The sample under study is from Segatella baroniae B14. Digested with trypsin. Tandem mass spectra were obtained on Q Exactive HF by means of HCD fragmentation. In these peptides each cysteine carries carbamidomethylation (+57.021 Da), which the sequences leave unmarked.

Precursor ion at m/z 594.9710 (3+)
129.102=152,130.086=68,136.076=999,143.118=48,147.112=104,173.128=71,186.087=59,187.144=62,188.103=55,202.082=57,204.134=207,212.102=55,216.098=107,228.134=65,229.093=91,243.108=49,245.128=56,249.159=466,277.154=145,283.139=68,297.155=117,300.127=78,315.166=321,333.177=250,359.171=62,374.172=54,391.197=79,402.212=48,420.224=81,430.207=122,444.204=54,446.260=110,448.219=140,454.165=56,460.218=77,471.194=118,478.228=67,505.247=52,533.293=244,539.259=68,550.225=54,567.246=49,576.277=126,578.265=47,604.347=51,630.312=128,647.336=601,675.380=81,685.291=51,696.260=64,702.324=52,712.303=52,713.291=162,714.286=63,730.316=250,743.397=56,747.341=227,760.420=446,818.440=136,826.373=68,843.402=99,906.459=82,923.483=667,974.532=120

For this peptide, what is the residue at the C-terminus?
K, that is, lysine.

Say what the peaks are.
immonium Y (136.076) | y8 (923.483) | y6 (647.336) | a2 (249.159) | y7 (760.420) | y3-18 (315.166) | y3 (333.177) | b7-17 (730.316) | y5 (533.293) | b7 (747.341) | y2 (204.134) | y1-18 (129.102) | b2 (277.154) | NGIY internal (448.219) | y6-17 (630.312) | b5 (576.277) | y4 (446.260) | y1 (147.112) | b8-17 (843.402) | NN internal (229.093) | y8-17 (906.459) | b3 (391.197) | y1-17 (130.086) | YLNS internal (478.228) | IN internal (228.134) | NA internal (186.087) | NS internal (202.082) | y7-17 (743.397) | b3-17 (374.172) | ANG internal (243.108)

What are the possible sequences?
- YINNANGIYLNSIEGK	0.99